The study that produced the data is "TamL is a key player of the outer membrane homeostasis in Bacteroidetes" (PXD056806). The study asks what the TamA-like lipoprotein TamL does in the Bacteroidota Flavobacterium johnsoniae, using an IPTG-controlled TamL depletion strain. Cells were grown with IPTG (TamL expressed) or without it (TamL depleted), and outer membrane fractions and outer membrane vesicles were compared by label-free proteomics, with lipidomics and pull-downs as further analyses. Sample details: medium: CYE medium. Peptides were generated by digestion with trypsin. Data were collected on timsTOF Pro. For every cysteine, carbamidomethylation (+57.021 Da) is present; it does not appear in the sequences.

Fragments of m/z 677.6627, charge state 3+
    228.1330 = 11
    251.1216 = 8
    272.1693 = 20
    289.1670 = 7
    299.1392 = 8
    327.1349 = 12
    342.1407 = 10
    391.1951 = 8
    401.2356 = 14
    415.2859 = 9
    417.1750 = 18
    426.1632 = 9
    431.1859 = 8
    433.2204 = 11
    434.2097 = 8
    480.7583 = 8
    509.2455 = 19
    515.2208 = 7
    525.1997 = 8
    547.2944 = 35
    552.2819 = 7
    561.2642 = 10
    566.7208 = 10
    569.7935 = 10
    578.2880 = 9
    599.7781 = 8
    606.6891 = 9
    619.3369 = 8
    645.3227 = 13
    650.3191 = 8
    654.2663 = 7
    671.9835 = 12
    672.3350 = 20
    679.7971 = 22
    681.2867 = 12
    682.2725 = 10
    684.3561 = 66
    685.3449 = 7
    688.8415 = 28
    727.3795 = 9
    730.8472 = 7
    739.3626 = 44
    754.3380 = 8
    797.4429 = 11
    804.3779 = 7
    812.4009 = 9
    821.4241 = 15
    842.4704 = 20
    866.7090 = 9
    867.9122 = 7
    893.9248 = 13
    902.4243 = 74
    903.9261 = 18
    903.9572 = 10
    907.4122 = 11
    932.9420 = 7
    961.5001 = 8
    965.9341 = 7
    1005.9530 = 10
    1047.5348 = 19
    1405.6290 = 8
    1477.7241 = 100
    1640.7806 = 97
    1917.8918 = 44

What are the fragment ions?
272.1693: y2 +PR | 547.2944: y4 +FQ | 684.3561: y5 +H | 797.4429: y6 +L | 480.7583: y7++ +Y | 1047.5348: y8 +S | 645.3227: y11++ +GAN | 688.8415: y12++ +S | 1477.7241: y13 +T | 739.3626: y13++ | 1640.7806: y14 +Y | 902.4243: y15++ +Y | 1917.8918: y16 +N | 228.1330: b2 +IN | 391.1951: b3 +Y | 730.8472: y13-NH3++ | 893.9248: y15-NH3++ | 671.9835: precursor-NH3+++ | 299.1392: internal YY-CO | 327.1349: internal YY

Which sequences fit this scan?
INYYTSGANSYLHFQPR
Posterior probability: 0.99
Other contenders: none

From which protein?
TonB-dependent Receptor Plug Domain (SAMN05444388_101216, A0A1M5G1Z3), residues 459 to 475.